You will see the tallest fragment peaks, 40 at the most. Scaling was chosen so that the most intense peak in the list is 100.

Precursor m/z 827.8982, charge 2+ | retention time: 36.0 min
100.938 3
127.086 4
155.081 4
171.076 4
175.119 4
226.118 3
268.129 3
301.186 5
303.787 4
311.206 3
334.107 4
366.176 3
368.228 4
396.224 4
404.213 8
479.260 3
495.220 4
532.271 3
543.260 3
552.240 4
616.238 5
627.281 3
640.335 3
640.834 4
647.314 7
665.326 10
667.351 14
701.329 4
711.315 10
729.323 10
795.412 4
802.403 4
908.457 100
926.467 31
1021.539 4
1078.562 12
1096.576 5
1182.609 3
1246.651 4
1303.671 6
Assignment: M[Oxidation]DQPAGLQVDYVFR
Confidence: probable
Alternative assignments: -
Monoisotopic mass: 1653.7821 Da
Error: -0.1 ppm
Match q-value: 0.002
Organism: Homo sapiens
Order not fixed by the main ion series: M1-A5, Q8-F13
Fragment annotation: y7-H2O at 908.46 | y7 at 926.47 | y9-H2O at 1078.56 | b7-CH4SO at 665.33 | b7 at 729.32 | b7-H2O at 711.32 | y9 at 1096.58 | b6 at 616.24 | a7 at 701.33 | y8-H2O at 1021.54 | y11-H2O at 1246.65 | b6-CH4SO at 552.24 | y1 at 175.12 | b5-CH4SO at 495.22 | internal QP at 226.12

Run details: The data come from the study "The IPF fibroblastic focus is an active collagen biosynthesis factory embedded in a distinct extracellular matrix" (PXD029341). The sample originates from Homo sapiens. Experimental condition: material: lung tissue, laser capture microdissected; clinical group: idiopathic pulmonary fibrosis. Peptides were produced with trypsin as the protease. The peptide ions were fragmented by HCD; the mass spectrometer was Q Exactive HF.